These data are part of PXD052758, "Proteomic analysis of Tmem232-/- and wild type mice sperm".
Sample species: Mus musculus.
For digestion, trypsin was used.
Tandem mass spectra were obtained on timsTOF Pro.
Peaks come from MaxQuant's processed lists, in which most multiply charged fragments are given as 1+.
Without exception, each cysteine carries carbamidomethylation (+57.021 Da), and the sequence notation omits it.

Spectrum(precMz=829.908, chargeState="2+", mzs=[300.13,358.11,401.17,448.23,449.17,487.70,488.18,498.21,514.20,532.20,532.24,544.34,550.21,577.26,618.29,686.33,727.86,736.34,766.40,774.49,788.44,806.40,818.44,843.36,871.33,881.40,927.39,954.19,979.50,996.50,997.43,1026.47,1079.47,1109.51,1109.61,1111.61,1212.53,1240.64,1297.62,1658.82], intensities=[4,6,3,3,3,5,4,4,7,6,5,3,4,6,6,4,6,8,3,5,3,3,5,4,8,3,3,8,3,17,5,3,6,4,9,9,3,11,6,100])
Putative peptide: STETMIGEMINLGLK with a sodium ion in place of a proton (+21.982 Da) (unlocalised)
Assignment confidence: 0.40
Observed mass: 1657.801 Da
Explained peaks: 996.50 [y9] | 1240.64 [y11] | 1109.61 [y10] | 871.33 [b8] | 532.20 [b5-H2O] | 550.21 [b5] | 544.34 [y5] | 401.17 [b4-H2O] | 979.50 [y9-NH3]